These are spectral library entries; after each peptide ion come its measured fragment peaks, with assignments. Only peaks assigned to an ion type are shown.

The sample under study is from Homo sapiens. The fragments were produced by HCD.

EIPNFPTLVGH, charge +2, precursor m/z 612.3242
110.071 (rel. int. 75) (immonium H)
156.076 (rel. int. 202) (y1)
184.107 (rel. int. 97) (int(PN-CO))
212.103 (rel. int. 891) (int(PN))
213.098 (rel. int. 358) (y2)
215.139 (rel. int. 654) (a2)
225.123 (rel. int. 48) (b2-H2O)
243.133 (rel. int. 78) (b2)
312.163 (rel. int. 164) (y3)
359.171 (rel. int. 435) (int(PNF))
411.260 (rel. int. 89) (int(PTLV))
425.251 (rel. int. 100) (y4)
468.278 (rel. int. 37) (int(PTLVG))
482.257 (rel. int. 42) (y9-H2O 2+)
482.745 (rel. int. 120) (y9-NH3 2+)
491.261 (rel. int. 717) (y9 2+)
526.297 (rel. int. 137) (y5)
605.336 (rel. int. 77) (y6-H2O)
623.350 (rel. int. 999) (y6)
670.353 (rel. int. 80) (int(PNFPTL))
752.401 (rel. int. 93) (y7-H2O)
770.419 (rel. int. 479) (y7)
867.436 (rel. int. 35) (y8-NH3)
884.462 (rel. int. 197) (y8)
981.513 (rel. int. 340) (y9)
Assignment confidence: almost certain